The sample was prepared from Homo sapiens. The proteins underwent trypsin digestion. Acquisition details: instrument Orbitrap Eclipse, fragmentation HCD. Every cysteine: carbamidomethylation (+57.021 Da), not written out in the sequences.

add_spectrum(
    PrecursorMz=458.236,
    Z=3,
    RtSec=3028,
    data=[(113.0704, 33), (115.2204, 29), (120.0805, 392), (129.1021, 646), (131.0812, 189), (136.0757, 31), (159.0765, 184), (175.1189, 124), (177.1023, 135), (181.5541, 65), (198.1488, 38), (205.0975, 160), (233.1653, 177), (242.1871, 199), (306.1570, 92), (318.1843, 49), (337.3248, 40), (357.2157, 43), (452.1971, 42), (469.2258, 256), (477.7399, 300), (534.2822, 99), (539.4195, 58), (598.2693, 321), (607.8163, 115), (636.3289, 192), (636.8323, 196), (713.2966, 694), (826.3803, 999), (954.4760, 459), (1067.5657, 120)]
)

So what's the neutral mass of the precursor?
Subtract 1.00728 from the m/z and multiply the result by 3: 1371.686 Da.

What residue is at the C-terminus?
Arginine (R).

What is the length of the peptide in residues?
A total of 11 residues.

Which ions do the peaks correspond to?
ion	m/z
y1 +R	175.1189
y2 +M	306.1570
y3 +Y	469.2258
y4 +E	598.2693
y5 +D	713.2966
y6 +I	826.3803
y7 +K	954.4760
y7²⁺	477.7399
y8 +L	1067.5657
y9²⁺ +F	607.8163
y10²⁺ +G	636.3289
b2 +TG	159.0765
b9²⁺	534.2822
y3-NH3	452.1971
a2	131.0812
internal GF-CO	177.1023
internal GF	205.0975
internal LK	242.1871
internal GFL	318.1843
internal KID	357.2157
immonium F	120.0805
immonium Y	136.0757
y10²⁺+i	636.8323

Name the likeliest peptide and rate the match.
* TGFLKIDEYMR [0.99]

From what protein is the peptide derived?
Protein phosphatase 1B (PPM1B, O75688), residues 108 to 118.

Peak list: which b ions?
b2 and b9.

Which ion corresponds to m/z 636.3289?
m/z: 636.3289 | Ion: y10²⁺ | Description: the last 10 residues (GFLKIDEYMR), charge 2+